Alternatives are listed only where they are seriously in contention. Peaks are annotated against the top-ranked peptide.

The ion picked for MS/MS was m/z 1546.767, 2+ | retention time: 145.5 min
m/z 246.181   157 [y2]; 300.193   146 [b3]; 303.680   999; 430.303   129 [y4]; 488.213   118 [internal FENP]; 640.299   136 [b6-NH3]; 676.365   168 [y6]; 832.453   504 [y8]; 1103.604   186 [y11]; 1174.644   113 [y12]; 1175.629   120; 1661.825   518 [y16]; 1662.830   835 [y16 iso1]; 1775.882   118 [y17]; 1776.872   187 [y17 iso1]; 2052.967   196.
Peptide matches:
1. TVVWNGPMGVFENPDFQAGTIGVMDAIVK: very likely
Modified residues: none | Calculated mass: 3091.5147 Da | Bond coverage: 9 of 28 | Protein's organism: Streptococcus mutans

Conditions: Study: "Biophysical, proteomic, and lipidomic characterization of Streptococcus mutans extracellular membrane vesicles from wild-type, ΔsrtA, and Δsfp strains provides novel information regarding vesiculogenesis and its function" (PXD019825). The sample was prepared from Streptococcus mutans serotype C. Bligh and Dyer protein extraction, trypsin/Lys-C digestion, nanoLC on C18 with a 260 min gradient, Q Exactive HF Orbitrap, label-free, data-dependent acquisition. Recorded for this sample: material: cytoplasmic membrane; medium: Terleckyj defined medium; genotype: wild type. Proteolysis: trypsin. Instrument used: Q Exactive HF.